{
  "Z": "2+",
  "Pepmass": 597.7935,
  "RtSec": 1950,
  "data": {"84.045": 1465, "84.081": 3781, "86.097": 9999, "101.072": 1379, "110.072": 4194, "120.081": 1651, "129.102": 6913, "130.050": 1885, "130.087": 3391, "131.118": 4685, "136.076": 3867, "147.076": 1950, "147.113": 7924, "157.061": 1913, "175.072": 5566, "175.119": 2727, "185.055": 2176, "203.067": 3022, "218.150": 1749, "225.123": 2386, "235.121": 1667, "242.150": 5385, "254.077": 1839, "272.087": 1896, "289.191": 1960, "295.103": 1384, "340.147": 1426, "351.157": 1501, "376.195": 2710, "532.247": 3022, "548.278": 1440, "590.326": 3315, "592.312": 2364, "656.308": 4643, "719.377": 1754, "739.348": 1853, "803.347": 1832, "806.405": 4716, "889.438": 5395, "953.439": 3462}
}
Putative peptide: LQM[+15.9949]SETLSGGR
Conf.: very strong
Modified residues: oxidation on M3; Elemental formula: C47H83N15O19S; Error: +1.2 ppm; Explained intensity: 38%; Species: Caenorhabditis elegans
Fragment ions: 175.119: y1, 376.195: y4, 590.326: y6, 719.377: y7, 806.405: y8, 953.439: y9, 242.150: b2, 889.438: y9-64, 532.247: y10-18^2, 225.123: b2-17, 84.045: immonium E-18, 86.097: immonium L/I, 101.072: immonium Q

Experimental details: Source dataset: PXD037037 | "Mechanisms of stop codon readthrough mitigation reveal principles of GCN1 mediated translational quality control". The study covers Caenorhabditis elegans and Homo sapiens. Proteins were digested with trypsin. Spectra from Q Exactive HF, fragmentation method HCD.